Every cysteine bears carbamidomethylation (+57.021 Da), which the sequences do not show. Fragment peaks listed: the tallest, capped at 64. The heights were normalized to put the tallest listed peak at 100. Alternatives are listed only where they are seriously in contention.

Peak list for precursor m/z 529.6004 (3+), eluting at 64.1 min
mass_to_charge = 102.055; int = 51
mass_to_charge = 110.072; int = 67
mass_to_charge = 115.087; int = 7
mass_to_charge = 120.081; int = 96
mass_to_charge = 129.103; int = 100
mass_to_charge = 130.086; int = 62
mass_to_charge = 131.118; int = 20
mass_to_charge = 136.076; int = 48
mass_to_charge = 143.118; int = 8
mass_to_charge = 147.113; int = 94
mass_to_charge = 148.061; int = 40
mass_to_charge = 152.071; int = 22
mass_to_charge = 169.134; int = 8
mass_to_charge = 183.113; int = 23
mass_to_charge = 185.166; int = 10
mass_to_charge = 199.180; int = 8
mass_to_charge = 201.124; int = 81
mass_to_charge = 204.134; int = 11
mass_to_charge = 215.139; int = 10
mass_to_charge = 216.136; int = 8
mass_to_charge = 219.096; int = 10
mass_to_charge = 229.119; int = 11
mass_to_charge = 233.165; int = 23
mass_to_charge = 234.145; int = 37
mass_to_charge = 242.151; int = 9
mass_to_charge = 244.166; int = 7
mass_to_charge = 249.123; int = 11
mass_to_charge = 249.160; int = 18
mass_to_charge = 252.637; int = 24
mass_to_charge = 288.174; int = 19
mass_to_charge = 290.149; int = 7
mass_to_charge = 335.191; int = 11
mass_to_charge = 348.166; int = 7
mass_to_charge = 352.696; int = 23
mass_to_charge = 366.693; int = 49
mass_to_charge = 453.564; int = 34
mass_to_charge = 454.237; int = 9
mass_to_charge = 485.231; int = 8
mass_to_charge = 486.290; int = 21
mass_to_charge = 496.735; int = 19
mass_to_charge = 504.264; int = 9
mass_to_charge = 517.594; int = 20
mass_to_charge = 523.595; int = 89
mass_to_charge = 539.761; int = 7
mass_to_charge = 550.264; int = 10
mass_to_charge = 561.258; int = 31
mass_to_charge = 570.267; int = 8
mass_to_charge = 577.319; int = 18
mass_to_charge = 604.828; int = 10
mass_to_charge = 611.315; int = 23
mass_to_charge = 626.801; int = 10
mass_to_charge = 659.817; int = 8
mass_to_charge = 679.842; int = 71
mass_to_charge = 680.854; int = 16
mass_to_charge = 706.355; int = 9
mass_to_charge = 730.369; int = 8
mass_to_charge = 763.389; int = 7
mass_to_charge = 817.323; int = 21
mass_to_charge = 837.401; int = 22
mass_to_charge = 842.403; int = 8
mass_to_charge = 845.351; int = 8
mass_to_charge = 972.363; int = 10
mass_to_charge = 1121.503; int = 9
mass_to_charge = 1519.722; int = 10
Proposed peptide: EVHRVEMEELTSK
Conf.: 0.99
Competing matches: none
Mods: none | Formula: C66H111N19O24S | Calculated mass: 1585.7770 Da | Protein: Golgin subfamily A member 4 (GOLGA4, Q13439) | Location: 1868-1880 | Taxon: Homo sapiens | Observed mass: 1585.779 Da | Residues the ladder does not order: E1-V2, R4-E6
Labelled peaks: y1 at 147.113; y2 at 234.145; y3 at 335.191; y5 at 577.319; y6 at 706.355; y7 at 837.401; y10++ at 611.315; y11++ at 679.842; y11+++ at 453.564; b2 at 229.119; b9++ at 570.267; b10++ at 626.801; y1-H2O at 129.103; y1-NH3 at 130.086; y2-H2O at 216.136; b3-H2O at 348.166; b4-H2O at 504.264; b4-H2O++ at 252.637; b6-H2O++ at 366.693; b8-H2O++ at 496.735; b9-H2O at 1121.503; b9-H2O++ at 561.258; a1 at 102.055; a2 at 201.124; precursor-H2O+++ at 523.595; int LT at 215.139; H immonium at 110.072

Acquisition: Origin (species): Homo sapiens. The sample: method: Q Exactive, LC-MS/MS. Protein digestion was performed with trypsin. The fragments were produced by HCD.